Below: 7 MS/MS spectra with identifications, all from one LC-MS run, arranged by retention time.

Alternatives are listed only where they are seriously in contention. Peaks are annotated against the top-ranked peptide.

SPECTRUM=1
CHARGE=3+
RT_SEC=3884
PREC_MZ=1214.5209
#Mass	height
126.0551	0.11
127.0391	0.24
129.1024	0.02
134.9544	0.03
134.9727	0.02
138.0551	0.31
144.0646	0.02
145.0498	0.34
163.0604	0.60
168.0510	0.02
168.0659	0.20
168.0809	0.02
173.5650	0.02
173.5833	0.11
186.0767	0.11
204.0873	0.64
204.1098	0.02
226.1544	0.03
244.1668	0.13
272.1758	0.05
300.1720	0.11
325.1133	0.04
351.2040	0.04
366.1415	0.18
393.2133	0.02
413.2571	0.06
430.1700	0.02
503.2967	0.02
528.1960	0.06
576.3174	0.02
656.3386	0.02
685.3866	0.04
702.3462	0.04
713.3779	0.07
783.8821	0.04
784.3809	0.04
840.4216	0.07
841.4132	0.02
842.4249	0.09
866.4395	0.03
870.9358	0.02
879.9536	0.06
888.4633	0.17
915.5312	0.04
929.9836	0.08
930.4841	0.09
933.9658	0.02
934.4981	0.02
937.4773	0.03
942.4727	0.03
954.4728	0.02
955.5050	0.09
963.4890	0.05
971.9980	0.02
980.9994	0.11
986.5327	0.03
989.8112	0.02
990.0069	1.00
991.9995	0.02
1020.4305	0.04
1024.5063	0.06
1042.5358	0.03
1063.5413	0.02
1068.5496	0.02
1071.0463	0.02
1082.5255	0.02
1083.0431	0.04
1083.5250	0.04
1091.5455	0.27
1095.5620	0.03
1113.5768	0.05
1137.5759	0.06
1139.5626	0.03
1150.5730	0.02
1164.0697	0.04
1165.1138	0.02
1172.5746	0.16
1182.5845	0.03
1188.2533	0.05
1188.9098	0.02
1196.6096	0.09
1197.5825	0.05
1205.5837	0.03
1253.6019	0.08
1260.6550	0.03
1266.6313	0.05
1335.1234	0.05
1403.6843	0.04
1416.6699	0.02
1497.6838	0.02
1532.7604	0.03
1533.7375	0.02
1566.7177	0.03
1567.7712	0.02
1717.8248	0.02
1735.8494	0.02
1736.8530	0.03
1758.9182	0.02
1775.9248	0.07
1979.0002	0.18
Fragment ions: 244.1668 y2 | 934.4981 y9 | 1063.5413 y10 | 300.1720 b2 | 413.2571 b3 | 576.3174 b4 | 713.3779 b5 | 842.4249 b6 | 955.5050 b7 | 1042.5358 b8 | 1113.5768 b9 | 1260.6550 b10 | 1532.7604 b13 | 129.1024 y1-H2O | 226.1544 y2-H2O | 1182.5845 y11-H2O | 1095.5620 b9-H2O | 272.1758 a2 | 685.3866 a5 | 138.0551 oxonium HexNAc fragment | 144.0646 oxonium HexNAc fragment | 168.0659 oxonium HexNAc-2H2O | 186.0767 oxonium HexNAc-H2O | 204.0873 oxonium HexNAc | 366.1415 oxonium HexHexNAc | 528.1960 oxonium Hex2HexNAc | 888.4633 Y0++ | 990.0069 Y1++ | 1091.5455 Y2++ | 1172.5746 Y3++ | 1253.6019 Y4++ | 1775.9248 Y0 | 1979.0002 Y1
Candidates:
  LWLYHELSAFN[Glycan:HexNAc2Hex9]GTPK with an M+1 precursor (fairly confident, 90%)
Modified residues: an N-glycan of composition HexNAc2Hex9 on N11 | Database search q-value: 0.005 | Protein: Secretoglobin family 2B member 24 (Scgb2b24, Q7M747) | Organism: Mus musculus

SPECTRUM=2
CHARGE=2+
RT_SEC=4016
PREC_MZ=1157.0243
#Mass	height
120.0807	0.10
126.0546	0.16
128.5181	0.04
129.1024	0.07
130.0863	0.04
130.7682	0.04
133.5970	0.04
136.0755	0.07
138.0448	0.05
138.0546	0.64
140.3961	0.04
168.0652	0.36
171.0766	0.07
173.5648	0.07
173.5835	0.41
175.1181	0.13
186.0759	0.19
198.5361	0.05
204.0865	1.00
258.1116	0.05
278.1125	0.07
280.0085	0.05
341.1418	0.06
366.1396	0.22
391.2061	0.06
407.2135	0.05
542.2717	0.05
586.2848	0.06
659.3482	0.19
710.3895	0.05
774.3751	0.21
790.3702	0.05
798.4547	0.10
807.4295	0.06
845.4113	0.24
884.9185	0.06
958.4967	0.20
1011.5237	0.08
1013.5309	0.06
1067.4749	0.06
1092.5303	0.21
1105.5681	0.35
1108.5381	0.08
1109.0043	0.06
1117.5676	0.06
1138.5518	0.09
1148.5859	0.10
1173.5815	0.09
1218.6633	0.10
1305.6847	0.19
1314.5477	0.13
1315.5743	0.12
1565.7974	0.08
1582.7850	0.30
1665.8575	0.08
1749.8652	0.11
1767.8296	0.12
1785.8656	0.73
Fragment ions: 175.1181 y1 | 659.3482 y5 | 774.3751 y6 | 845.4113 y7 | 958.4967 y8 | 1105.5681 y9 | 1218.6633 y10 | 1305.6847 y11 | 278.1125 b2 | 138.0546 oxonium HexNAc fragment | 168.0652 oxonium HexNAc-2H2O | 186.0759 oxonium HexNAc-H2O | 204.0865 oxonium HexNAc | 366.1396 oxonium HexHexNAc | 1582.7850 Y0 | 1785.8656 Y1 | 120.0807 imm F | 136.0755 imm Y
Candidates:
  N[Glycan:HexNAc2Hex2]YSIFLADINQER (fairly confident, 90%)
Modified residues: an N-glycan of composition HexNAc2Hex2 on N1 | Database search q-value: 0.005 | Protein: Palmitoyl-protein thioesterase 1 (Ppt1, O88531) | Organism: Mus musculus

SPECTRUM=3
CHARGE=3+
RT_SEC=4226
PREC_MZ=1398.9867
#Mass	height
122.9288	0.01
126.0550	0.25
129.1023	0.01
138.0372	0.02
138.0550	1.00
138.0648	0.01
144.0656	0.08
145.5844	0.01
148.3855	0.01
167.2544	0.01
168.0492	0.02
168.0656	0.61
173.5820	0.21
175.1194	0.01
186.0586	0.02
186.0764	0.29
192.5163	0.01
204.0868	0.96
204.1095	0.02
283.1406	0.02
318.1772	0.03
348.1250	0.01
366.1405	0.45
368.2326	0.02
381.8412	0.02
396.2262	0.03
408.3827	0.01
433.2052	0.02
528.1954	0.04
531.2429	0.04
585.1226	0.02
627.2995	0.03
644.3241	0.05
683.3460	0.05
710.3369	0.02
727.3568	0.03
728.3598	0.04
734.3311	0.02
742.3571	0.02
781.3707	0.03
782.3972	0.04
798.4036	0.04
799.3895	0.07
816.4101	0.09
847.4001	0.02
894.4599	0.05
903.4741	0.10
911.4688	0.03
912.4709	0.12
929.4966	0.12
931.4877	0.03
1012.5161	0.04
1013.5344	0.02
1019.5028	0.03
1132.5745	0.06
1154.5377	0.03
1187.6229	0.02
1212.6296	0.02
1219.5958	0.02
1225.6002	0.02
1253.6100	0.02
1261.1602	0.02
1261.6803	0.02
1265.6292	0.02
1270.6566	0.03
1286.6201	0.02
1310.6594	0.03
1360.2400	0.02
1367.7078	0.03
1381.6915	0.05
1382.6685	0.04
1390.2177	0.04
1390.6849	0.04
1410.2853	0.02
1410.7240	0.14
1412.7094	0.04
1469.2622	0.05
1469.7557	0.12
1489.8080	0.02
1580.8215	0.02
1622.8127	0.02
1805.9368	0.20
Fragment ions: 318.1772 y3 | 433.2052 y4 | 683.3460 y6 | 911.4688 y8 | 1012.5161 y9 | 1212.6296 y11 | 1410.7240 y13 | 1580.8215 y15 | 1805.9368 y17 | 903.4741 y17++ | 531.2429 b5 | 644.3241 b6 | 816.4101 b8 | 929.4966 b9 | 129.1023 y1-H2O | 782.3972 y15-NH3++ | 894.4599 y17-H2O++ | 627.2995 b6-NH3 | 727.3568 b7-H2O | 798.4036 b8-H2O | 799.3895 b8-NH3 | 912.4709 b9-NH3 | 138.0550 oxonium HexNAc fragment | 144.0656 oxonium HexNAc fragment | 168.0656 oxonium HexNAc-2H2O | 186.0764 oxonium HexNAc-H2O | 204.0868 oxonium HexNAc | 366.1405 oxonium HexHexNAc | 528.1954 oxonium Hex2HexNAc | 1367.7078 Y0++ | 1469.2622 Y1++ | 283.1406 internal PQG | 396.2262 internal IPQG | 1469.7557 Y1++ isotope
Candidates:
  ISDTN[Glycan:HexNAc4Hex4]ITAIPQGLPTSLTEVHLDGNK (fairly confident, 90%)
Modified residues: an N-glycan of composition HexNAc4Hex4 on N5 | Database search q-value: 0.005 | Protein: Decorin (Dcn, P28654) | Organism: Mus musculus

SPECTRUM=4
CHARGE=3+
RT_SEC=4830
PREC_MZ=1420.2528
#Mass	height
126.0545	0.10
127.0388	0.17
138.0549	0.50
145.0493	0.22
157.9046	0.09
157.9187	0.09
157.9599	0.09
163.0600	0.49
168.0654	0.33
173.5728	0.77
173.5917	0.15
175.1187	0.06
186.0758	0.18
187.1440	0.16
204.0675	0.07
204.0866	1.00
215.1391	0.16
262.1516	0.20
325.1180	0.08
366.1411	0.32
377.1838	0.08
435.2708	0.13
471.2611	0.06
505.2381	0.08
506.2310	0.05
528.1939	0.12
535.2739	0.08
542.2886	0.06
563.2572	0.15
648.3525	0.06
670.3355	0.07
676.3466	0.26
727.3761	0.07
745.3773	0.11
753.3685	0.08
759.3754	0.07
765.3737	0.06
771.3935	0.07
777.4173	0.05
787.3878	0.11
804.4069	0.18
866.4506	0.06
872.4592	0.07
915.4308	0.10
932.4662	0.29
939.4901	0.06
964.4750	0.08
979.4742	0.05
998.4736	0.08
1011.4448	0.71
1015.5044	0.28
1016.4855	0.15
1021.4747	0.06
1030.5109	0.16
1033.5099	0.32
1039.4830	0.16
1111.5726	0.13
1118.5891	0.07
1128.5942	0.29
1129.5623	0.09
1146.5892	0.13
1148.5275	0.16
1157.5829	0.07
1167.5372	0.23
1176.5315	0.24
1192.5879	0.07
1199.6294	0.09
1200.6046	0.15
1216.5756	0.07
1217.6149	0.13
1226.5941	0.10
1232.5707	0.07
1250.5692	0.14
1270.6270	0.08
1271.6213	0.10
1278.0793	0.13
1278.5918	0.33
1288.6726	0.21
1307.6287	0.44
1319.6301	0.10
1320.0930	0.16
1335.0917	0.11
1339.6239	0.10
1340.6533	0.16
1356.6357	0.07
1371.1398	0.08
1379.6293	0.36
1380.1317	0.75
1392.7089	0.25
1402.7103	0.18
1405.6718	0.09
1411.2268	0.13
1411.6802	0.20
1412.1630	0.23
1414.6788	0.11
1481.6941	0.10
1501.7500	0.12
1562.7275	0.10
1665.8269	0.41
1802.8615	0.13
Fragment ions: 175.1187 y1 | 262.1516 y2 | 377.1838 y3 | 505.2381 y5 | 1011.4448 y9 | 506.2310 y9++ | 1167.5372 y11 | 1339.6239 y13 | 1148.5275 y22++ | 1216.5756 b11 | 138.0549 oxonium HexNAc fragment | 168.0654 oxonium HexNAc-2H2O | 186.0758 oxonium HexNAc-H2O | 204.0866 oxonium HexNAc | 366.1411 oxonium HexHexNAc | 528.1939 oxonium Hex2HexNAc | 1278.0793 Y0++ | 1379.6293 Y1++ | 1278.5918 Y0++ isotope | 1380.1317 Y1++ isotope
Candidates:
  MKPSPC[Methylthio]EVIN[Glycan:HexNAc2Hex8]ATAGVPC[Methylthio]FLAGDSR with an M+1 precursor (fairly confident, 90%)
Modified residues: methylthio (MMTS) blocking on C6, an N-glycan of composition HexNAc2Hex8 on N10 and methylthio (MMTS) blocking on C17 | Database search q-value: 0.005 | Protein: Lactoperoxidase (Lpo, Q5SW46) | Organism: Mus musculus

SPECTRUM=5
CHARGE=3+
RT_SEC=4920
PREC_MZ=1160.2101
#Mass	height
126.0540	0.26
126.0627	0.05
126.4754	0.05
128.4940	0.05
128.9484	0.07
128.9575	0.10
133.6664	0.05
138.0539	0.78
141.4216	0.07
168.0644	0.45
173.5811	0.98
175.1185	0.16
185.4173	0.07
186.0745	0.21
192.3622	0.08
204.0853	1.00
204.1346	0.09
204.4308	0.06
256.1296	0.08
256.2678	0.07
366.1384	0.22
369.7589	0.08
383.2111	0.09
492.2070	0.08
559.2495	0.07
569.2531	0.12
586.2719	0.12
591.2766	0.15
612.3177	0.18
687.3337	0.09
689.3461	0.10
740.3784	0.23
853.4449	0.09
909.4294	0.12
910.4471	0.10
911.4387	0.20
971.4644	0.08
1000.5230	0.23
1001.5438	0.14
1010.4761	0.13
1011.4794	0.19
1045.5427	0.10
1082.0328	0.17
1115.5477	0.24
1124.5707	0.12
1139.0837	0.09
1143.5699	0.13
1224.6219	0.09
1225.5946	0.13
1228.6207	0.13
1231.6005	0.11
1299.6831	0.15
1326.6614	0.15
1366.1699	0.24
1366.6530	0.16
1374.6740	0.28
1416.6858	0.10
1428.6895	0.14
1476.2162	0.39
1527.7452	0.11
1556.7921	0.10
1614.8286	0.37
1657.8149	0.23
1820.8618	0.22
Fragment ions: 175.1185 y1 | 383.2111 y3 | 612.3177 y5 | 740.3784 y6 | 1000.5230 y8 | 1115.5477 y9 | 1228.6207 y10 | 1299.6831 y11 | 1556.7921 y13 | 1657.8149 y14 | 1820.8618 y15 | 1082.0328 y18++ | 586.2719 b6 | 687.3337 b7 | 569.2531 b6-NH3 | 910.4471 b9-H2O | 911.4387 b9-NH3 | 138.0539 oxonium HexNAc fragment | 168.0644 oxonium HexNAc-2H2O | 186.0745 oxonium HexNAc-H2O | 204.0853 oxonium HexNAc | 366.1384 oxonium HexHexNAc | 1374.6740 Y0++ | 1476.2162 Y1++
Candidates:
  TGEAN[Glycan:HexNAc2Hex2]LTQLYTQEALDFIQTQHAR (fairly confident, 90%)
Modified residues: an N-glycan of composition HexNAc2Hex2 on N5 | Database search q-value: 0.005 | Protein: N-acetylgalactosamine-6-sulfatase (Galns, Q571E4) | Organism: Mus musculus

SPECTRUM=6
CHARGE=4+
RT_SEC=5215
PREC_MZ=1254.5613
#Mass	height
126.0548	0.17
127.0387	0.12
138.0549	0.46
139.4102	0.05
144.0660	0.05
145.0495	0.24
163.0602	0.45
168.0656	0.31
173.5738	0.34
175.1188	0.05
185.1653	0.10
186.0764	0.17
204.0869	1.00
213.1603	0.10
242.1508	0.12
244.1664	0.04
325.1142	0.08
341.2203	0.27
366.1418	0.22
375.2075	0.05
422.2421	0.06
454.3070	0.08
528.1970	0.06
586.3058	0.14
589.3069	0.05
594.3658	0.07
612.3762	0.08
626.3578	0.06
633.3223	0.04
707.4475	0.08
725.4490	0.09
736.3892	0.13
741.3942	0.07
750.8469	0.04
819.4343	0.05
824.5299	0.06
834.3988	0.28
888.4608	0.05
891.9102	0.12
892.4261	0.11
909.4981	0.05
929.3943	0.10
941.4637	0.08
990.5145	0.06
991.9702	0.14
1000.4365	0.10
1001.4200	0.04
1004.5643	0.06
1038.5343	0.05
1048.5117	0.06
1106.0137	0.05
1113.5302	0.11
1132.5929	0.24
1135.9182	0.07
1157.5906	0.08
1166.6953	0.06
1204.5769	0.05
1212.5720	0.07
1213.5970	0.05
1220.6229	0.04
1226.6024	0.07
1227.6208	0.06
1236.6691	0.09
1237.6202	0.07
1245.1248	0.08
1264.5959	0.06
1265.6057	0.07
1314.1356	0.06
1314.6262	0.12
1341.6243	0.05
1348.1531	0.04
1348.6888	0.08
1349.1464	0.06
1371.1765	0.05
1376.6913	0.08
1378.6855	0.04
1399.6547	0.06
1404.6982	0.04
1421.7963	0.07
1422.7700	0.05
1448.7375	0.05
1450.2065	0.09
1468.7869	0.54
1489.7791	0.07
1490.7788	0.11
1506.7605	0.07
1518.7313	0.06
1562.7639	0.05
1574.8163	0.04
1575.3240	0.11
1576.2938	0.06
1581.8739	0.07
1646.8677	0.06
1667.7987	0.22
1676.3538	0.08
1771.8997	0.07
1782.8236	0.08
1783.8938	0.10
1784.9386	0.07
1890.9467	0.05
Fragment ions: 375.2075 y3 | 586.3058 y5 | 929.3943 y8 | 1226.6024 y11 | 1341.6243 y12 | 1667.7987 y16 | 834.3988 y16++ | 1782.8236 y17 | 891.9102 y17++ | 991.9702 y19++ | 1048.5117 y20++ | 1212.5720 y23++ | 1348.1531 y26++ | 1404.6982 y27++ | 213.1603 b2 | 341.2203 b3 | 454.3070 b4 | 612.3762 b6 | 725.4490 b7 | 824.5299 b8 | 1166.6953 b11 | 594.3658 b6-H2O | 707.4475 b7-H2O | 1378.6855 b27-H2O++ | 185.1653 a2 | 138.0549 oxonium HexNAc fragment | 144.0660 oxonium HexNAc fragment | 168.0656 oxonium HexNAc-2H2O | 186.0764 oxonium HexNAc-H2O | 204.0869 oxonium HexNAc | 366.1418 oxonium HexHexNAc | 528.1970 oxonium Hex2HexNAc | 1574.8163 Y0++ | 1676.3538 Y1++ | 242.1508 internal IQ | 1575.3240 Y0++ isotope
Candidates:
  VIQLGTLVDN[Glycan:HexNAc2Hex9]LTVDPATGDILAGC[Methylthio]HPNPMK with an M+2 precursor (fairly confident, 90%)
Modified residues: an N-glycan of composition HexNAc2Hex9 on N10 and methylthio (MMTS) blocking on C24 | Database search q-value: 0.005 | Protein: Serum paraoxonase/lactonase 3 (Pon3, Q62087) | Organism: Mus musculus

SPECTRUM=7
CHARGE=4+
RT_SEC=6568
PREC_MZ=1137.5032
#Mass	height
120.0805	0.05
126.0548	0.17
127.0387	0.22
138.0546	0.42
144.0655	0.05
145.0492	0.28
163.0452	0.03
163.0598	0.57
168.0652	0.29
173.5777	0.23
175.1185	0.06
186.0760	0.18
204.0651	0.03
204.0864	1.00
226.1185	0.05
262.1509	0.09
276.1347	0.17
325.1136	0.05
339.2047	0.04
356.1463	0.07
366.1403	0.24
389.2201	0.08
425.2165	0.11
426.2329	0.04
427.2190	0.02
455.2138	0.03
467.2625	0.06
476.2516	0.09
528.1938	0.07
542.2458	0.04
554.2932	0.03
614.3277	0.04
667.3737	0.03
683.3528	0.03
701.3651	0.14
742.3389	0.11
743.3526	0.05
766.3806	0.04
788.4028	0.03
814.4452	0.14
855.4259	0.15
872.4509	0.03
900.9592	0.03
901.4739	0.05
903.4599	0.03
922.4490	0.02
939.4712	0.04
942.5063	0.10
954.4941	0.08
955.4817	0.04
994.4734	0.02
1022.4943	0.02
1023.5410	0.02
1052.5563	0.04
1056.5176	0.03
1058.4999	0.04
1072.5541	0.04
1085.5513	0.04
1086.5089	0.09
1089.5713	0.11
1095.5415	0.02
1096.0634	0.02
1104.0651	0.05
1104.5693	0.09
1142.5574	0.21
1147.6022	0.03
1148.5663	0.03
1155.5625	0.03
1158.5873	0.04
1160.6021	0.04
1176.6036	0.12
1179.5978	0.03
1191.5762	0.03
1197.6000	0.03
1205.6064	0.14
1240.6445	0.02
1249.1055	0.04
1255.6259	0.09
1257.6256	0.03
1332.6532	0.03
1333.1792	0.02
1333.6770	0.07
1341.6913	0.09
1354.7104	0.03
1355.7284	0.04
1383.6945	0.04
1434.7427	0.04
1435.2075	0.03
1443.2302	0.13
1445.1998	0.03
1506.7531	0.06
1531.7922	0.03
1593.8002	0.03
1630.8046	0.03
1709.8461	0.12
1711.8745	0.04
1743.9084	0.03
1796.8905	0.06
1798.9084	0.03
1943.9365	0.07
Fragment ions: 175.1185 y1 | 262.1509 y2 | 425.2165 y3 | 939.4712 y8 | 1052.5563 y9 | 1506.7531 y13 | 1593.8002 y14 | 1104.0651 y19++ | 276.1347 b2 | 389.2201 b3 | 476.2516 b4 | 701.3651 b6 | 814.4452 b7 | 942.5063 b8 | 1089.5713 b9 | 1176.6036 b10 | 1630.8046 b14 | 1743.9084 b15 | 922.4490 y8-NH3 | 788.4028 y14-H2O++ | 1095.5415 y19-NH3++ | 683.3528 b6-H2O | 1072.5541 b9-NH3 | 1158.5873 b10-H2O | 138.0546 oxonium HexNAc fragment | 144.0655 oxonium HexNAc fragment | 168.0652 oxonium HexNAc-2H2O | 186.0760 oxonium HexNAc-H2O | 204.0864 oxonium HexNAc | 366.1403 oxonium HexHexNAc | 528.1938 oxonium Hex2HexNAc | 1341.6913 Y0++ | 1443.2302 Y1++ | 226.1185 internal PQ | 339.2047 internal PQL | 356.1463 internal PEE | 426.2329 internal QISP | 455.2138 internal PEEV | 467.2625 internal PQLQ | 614.3277 internal PQLQF | 120.0805 imm F | 1104.5693 y19++ isotope
Candidates:
  FQISPQLQFSPEEVLGMVLN[Glycan:HexNAc2Hex9]YSR (fairly confident, 90%)
Modified residues: an N-glycan of composition HexNAc2Hex9 on N20 | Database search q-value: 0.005 | Protein: Hypoxia up-regulated protein 1 (Hyou1, Q9JKR6) | Organism: Mus musculus

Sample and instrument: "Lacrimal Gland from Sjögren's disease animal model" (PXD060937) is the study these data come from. The sample was taken from Mus musculus. Peptides were produced with trypsin as the protease. The fragmentation method was HCD, and the measurements were made on Orbitrap Fusion ETD.